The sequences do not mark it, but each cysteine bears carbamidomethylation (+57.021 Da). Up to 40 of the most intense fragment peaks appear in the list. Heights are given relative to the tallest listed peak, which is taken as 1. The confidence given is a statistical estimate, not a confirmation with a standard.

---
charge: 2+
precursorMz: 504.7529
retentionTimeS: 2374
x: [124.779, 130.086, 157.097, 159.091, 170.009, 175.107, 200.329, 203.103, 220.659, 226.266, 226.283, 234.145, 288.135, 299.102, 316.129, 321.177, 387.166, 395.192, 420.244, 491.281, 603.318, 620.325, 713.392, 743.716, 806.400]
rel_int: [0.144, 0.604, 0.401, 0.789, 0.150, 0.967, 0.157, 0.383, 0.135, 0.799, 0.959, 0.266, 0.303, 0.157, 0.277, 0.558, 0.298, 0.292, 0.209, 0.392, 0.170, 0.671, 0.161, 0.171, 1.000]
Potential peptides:
- TTWEAVSSK [0.99]
Formula: C44H69N11O16; Share of listed intensity explained: 67%; Bond coverage: 6 of 8; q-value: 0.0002; Observed mass: 1007.491 Da; Stretches of unproven order: S8-K9
Assigned peaks: 130.086 (y1-NH3), 159.091 (immonium W), 175.107 (a2), 203.103 (b2), 234.145 (y2), 288.135 (int TW), 316.129 (int WE), 321.177 (y3), 387.166 (int WEA), 395.192 (y7-NH3 2+), 420.244 (y4), 491.281 (y5), 620.325 (y6), 806.400 (y7)

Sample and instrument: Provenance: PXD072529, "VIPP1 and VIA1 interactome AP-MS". The study's record names Synechocystis sp. PCC 6803 and Chlamydomonas reinhardtii. The study identifies interaction partners of the chloroplast protein VIA1 and the thylakoid remodelling factor VIPP1, using FLAG and anti-VIPP1 co-immunoprecipitation with mass spectrometry in Chlamydomonas reinhardtii under standard and high light, in wild type and via1 backgrounds, with bead-only or untagged controls. A FLAG IP of a tagged VIA1 ortholog in Synechocystis sp. PCC 6803 tests conservation. For digestion, trypsin was used. Fragmentation was carried out by HCD.